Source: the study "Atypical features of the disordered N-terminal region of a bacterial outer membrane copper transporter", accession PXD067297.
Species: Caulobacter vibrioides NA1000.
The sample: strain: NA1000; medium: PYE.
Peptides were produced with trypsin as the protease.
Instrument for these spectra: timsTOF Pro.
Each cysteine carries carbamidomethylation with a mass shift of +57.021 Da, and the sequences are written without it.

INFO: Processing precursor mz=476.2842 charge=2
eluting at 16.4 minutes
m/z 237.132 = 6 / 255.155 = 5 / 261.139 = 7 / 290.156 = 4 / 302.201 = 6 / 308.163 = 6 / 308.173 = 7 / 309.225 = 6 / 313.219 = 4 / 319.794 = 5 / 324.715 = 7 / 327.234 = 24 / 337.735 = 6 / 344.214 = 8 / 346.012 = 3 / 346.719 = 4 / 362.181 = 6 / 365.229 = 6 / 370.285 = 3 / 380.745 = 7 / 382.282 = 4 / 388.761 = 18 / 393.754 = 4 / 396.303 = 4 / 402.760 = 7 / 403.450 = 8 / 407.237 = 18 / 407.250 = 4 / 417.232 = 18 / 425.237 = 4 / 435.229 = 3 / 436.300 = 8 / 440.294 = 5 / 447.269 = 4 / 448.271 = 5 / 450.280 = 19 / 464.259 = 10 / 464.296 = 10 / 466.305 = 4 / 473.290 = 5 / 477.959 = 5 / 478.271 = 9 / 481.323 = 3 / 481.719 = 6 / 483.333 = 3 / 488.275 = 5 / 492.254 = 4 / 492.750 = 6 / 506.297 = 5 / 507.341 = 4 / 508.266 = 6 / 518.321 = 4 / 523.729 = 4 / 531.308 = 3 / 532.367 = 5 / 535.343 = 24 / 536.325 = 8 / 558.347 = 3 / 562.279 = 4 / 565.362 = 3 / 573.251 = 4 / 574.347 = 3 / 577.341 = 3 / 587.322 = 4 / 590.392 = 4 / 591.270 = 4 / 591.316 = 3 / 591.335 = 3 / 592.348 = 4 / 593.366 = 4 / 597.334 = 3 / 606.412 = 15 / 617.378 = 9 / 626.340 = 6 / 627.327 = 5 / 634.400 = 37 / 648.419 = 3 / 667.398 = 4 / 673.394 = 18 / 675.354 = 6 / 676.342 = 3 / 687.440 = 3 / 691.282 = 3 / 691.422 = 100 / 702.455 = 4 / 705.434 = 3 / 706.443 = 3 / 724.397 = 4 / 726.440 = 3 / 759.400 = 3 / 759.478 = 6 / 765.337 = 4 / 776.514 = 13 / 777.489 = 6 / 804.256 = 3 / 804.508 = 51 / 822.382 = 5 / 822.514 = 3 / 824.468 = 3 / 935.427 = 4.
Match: KVVHAVGIE
Reliability: 0.98
Mods: none
Calculated monoisotopic mass: 950.5549 Da
Error: -1.1 ppm
Intensity explained: 47%
Cleavages seen: 7 of 8
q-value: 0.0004
Peptide ends: one end was not made by the enzyme
Fragment ions: [(237.13, "internal-VH"), (261.14, "y2"), (308.17, "internal-VHA"), (309.23, "b3-18"), (327.23, "b3"), (393.75, "b8-18(2+)"), (402.76, "b8(2+)"), (407.24, "internal-VVHA"), (417.23, "y4"), (436.30, "a4"), (447.27, "b4-17"), (464.30, "b4"), (488.28, "y5"), (507.34, "a5"), (535.34, "b5"), (617.38, "b6-17"), (634.40, "b6"), (691.42, "b7"), (724.40, "y7"), (776.51, "a8"), (804.51, "b8")]